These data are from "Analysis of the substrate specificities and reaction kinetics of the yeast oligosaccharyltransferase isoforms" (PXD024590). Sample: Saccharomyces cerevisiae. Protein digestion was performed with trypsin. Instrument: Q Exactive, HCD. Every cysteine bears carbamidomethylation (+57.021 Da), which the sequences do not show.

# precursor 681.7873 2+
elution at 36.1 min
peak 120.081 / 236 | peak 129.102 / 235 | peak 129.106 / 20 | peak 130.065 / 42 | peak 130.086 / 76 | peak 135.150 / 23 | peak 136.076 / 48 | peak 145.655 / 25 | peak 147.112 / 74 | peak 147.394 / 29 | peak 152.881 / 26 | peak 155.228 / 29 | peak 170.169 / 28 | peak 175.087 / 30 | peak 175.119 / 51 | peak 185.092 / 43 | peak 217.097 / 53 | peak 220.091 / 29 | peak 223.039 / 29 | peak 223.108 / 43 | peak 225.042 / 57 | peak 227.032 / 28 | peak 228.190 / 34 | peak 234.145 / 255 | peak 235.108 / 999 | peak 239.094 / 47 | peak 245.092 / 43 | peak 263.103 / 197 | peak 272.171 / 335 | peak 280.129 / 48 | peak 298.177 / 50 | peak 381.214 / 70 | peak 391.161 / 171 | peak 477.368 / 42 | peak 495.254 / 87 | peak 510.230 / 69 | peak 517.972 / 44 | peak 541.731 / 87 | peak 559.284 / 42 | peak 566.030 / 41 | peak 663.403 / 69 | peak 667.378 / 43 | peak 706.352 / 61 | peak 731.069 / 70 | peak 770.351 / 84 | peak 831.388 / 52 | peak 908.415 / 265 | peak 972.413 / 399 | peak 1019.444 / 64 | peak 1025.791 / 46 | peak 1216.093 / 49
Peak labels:
147.112: y1 +K
234.145: y2 +S
381.214: y3 +F
495.254: y4 +N
770.351: y6 +M[Oxidation]Q
972.413: y8 +SD
263.103: b2 +DF
391.161: b3 +Q
129.102: y1-H2O
130.086: y1-NH3
706.352: y6-CH4SO
908.415: y8-CH4SO
541.731: y9-H2O(2+)
245.092: b2-H2O
235.108: a2
120.081: imm F
Proposed sequence: DFQSDM[Oxidation]QNFSK
ID confidence: firm
Runners-up: -
Modified residues: oxidation on M6; Chemical formula: C57H83N15O22S; Calculated mass: 1361.5558 Da; Precursor error: +3.1 ppm; Explained intensity: 65%; Source protein: Pumilio homology domain family member 4 (PUF4, P25339); Residues: 226-236; Taxon: Saccharomyces cerevisiae; Precursor neutral mass: 1361.560 Da